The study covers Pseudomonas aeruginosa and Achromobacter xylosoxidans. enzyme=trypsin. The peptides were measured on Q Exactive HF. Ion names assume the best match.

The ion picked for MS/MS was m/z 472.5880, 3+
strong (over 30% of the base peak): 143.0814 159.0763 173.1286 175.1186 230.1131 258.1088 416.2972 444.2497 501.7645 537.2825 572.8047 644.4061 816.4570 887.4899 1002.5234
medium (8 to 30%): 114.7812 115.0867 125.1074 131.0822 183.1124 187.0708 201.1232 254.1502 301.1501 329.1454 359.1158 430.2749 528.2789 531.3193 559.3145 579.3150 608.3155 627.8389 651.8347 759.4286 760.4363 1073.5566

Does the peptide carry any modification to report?
Negative.

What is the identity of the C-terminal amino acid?
That is arginine (R).

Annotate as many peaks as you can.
[(175.12, "y1"), (416.30, "y3"), (531.32, "y4"), (644.41, "y5"), (759.43, "y6"), (816.46, "y7"), (887.49, "y8"), (444.25, "y8++"), (1002.52, "y9"), (501.76, "y9++"), (1073.56, "y10"), (537.28, "y10++"), (572.80, "y11++"), (608.32, "y12++"), (651.83, "y13++"), (201.12, "b2"), (528.28, "y10-H2O++"), (183.11, "b2-H2O"), (254.15, "b3-H2O"), (173.13, "a2"), (115.09, "AA-CO internal"), (131.08, "SA-CO internal"), (143.08, "AA internal"), (159.08, "SA internal"), (187.07, "AD internal"), (230.11, "SAA internal"), (258.11, "AAD internal"), (301.15, "SAAA internal"), (329.15, "AAAD internal")]

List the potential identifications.
LSAAADAGDLDKLR
Confidence: 99%
Runners-up: none

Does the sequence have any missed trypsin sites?
Missed after K12; count 1.

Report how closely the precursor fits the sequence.
Using the theoretical m/z of 472.5878, one obtains an error of +0.4 ppm.

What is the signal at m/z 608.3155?
m/z 608.3155 corresponds to y12++, i.e. the last 12 residues (AAADAGDLDKLR), charge 2+.